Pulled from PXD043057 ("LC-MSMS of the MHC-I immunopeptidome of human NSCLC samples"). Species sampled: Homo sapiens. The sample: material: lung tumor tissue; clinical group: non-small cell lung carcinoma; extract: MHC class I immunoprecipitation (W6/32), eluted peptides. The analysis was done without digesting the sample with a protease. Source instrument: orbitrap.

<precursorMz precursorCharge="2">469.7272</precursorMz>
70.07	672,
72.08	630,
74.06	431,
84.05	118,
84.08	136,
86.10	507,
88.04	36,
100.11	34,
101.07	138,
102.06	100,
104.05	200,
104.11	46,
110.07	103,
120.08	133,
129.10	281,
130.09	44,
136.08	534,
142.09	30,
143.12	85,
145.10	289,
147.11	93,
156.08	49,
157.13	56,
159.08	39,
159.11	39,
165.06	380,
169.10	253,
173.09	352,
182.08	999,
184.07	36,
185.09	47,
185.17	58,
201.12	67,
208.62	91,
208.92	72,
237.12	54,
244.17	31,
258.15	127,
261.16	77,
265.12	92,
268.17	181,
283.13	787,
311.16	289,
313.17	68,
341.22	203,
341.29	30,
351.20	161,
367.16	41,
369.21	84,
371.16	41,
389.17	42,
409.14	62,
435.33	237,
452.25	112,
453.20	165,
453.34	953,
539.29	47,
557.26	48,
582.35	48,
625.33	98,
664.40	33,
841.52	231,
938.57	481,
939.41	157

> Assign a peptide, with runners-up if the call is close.
TASEPAVTY, probability 99%

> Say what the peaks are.
- y_1+, 182.08
- y_2+, 283.13
- b_2+, 173.09
- b_4+, 389.17
- b_6+, 557.26
- y_2-H2O+, 265.12
- b_4-H2O+, 371.16
- a_1+, 74.06
- a_2+, 145.10
- int AS, 159.08
- int PA, 169.10
- int VT, 201.12
- int PAV, 268.17
- int PAVT, 369.21
- imm P, 70.07
- imm V, 72.08
- imm E-H2O, 84.05
- imm E, 102.06
- imm Y, 136.08